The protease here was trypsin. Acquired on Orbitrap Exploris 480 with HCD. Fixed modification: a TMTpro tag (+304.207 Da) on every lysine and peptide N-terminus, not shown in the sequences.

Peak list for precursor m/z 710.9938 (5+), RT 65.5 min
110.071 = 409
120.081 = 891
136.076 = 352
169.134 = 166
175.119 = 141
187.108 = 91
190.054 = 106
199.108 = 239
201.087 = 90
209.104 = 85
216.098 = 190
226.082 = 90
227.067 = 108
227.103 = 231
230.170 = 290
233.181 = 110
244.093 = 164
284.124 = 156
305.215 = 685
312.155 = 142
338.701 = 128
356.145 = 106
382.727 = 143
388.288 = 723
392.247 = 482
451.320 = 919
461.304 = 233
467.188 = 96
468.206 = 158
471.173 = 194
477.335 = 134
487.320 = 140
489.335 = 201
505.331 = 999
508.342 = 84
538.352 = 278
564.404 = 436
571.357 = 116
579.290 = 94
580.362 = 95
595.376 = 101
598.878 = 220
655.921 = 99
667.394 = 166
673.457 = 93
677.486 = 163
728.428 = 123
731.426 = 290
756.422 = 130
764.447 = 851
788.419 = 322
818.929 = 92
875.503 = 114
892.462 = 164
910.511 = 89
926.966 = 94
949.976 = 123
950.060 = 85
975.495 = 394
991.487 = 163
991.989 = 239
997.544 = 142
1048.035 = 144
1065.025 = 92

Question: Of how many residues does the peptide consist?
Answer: Its length is 23 residues.

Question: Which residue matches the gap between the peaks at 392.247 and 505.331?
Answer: The distance between the peaks is 113.084, which fits the residue mass of leucine or isoleucine (L/I), 113.084.

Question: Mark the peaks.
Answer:
- y1, 451.320
- y2, 538.352
- y3, 667.394
- y4, 764.447
- y4(2+), 382.727
- y5(2+), 598.878
- y11(2+), 950.060
- b1, 392.247
- b2, 505.331
- b4, 731.426
- b6, 975.495
- b14(2+), 926.966
- b15(2+), 991.487
- b16(2+), 1065.025
- b2-H2O, 487.320
- a2, 477.335
- PE-CO internal, 199.108
- AE internal, 201.087
- HA internal, 209.104
- PE internal, 227.103
- PEE internal, 356.145
- HAEE internal, 467.188
- PEED internal, 471.173
- imm. H, 110.071
- imm. F, 120.081
- cleaved tag, 305.215
- b15(2+)+i, 991.989

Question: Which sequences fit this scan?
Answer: SLPEEDVAEIQHAEEFLIKPESK
Chance of being right: 99%
Lower-ranked matches: none

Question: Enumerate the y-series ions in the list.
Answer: y1, y2, y3, y4, y5 and y11.

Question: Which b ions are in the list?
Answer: b1, b2, b4, b6, b14, b15 and b16.

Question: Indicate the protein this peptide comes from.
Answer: H/ACA ribonucleoprotein complex subunit DKC1 (DKC1, O60832), residues 21 to 43.

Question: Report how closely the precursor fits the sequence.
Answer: The error is -1.7 ppm relative to the theoretical m/z of 710.9950.